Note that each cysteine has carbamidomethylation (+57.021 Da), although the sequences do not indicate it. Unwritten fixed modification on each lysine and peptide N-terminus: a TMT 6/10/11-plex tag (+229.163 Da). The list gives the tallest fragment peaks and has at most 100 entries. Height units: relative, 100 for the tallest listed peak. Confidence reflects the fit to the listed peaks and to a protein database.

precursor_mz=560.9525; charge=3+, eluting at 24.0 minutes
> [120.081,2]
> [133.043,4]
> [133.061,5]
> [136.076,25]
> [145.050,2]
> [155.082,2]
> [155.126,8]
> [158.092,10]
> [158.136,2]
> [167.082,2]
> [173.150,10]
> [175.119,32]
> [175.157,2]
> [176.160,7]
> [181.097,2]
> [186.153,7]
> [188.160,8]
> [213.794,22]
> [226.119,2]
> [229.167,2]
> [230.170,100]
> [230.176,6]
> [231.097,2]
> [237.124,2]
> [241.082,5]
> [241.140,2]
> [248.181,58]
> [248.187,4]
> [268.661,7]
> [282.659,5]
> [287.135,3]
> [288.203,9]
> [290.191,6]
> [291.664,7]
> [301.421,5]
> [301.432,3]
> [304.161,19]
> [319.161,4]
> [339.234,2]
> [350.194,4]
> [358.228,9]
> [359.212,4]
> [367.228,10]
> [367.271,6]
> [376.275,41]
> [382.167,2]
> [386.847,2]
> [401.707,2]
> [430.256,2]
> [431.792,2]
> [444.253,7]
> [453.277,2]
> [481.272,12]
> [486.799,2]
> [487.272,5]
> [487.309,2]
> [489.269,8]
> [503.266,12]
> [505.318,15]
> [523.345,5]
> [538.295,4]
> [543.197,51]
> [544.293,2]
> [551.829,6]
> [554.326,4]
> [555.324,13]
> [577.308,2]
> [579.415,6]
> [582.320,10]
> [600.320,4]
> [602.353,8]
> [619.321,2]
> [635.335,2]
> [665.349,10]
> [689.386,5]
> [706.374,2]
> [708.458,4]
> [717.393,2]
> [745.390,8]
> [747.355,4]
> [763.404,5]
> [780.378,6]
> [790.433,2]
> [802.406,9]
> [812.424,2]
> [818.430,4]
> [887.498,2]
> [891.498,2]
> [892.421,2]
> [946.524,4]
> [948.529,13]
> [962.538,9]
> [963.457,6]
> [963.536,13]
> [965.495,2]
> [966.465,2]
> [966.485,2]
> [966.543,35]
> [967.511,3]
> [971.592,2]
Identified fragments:
376.28 → y1
505.32 → y2
665.35 → y3
780.38 → y4
367.23 → b1
481.27 → b2
241.14 → b2(2+)
582.32 → b3
291.66 → b3(2+)
745.39 → b4
802.41 → b5
401.71 → b5(2+)
487.31 → y2-H2O
282.66 → b3-H2O(2+)
339.23 → a1
453.28 → a2
554.33 → a3
717.39 → a4
133.04 → Imm-C(cam)
136.08 → Imm-Y
230.17 → tag ion
Suggested sequence: HNTYGVDCEK, 99%
Formula: C66[13C]8H115N17[15N]2O23S; Calculated mass: 1679.8343 Da; Explained intensity: 33%; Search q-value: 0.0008; Source protein: Laminin subunit gamma-1 (Lamc1, P02468); Species: Mus musculus; Neutral mass: 1679.836 Da; Residues whose order the peaks leave open: none

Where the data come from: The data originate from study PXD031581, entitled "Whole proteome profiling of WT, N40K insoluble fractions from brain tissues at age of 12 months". Sample from Mus musculus. Recorded for this sample: run type: fraction series; material: hippocampus; time: 12 months of age; extract: RIPA-insoluble fraction (8 M urea, 2% SDS); tmt mix: wild type and N40K transgenic; fraction: 32. The enzyme used for digestion was trypsin. Which instrument and fragmentation? Q Exactive HF and HCD.